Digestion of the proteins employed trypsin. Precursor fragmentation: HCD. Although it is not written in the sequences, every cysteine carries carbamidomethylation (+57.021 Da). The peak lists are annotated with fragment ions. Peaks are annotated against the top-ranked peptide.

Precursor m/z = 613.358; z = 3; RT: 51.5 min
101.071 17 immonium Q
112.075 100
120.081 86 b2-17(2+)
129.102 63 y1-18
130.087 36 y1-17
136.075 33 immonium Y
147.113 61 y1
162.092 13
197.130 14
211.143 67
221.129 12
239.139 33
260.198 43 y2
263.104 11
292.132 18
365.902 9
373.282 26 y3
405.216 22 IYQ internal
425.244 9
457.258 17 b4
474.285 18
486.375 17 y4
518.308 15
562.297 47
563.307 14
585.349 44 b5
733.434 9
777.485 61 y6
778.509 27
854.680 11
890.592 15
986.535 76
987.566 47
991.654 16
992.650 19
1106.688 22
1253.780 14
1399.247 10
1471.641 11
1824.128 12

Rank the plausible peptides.
#1 RVNSKFDTIYQILLK	high, 99%

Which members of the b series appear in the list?
b4 and b5.

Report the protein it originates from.
E3 ubiquitin/ISG15 ligase TRIM25 (TRIM25, Q14258), residues 269 to 283.

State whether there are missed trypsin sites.
Yes: after R1 and K5 (2 in all).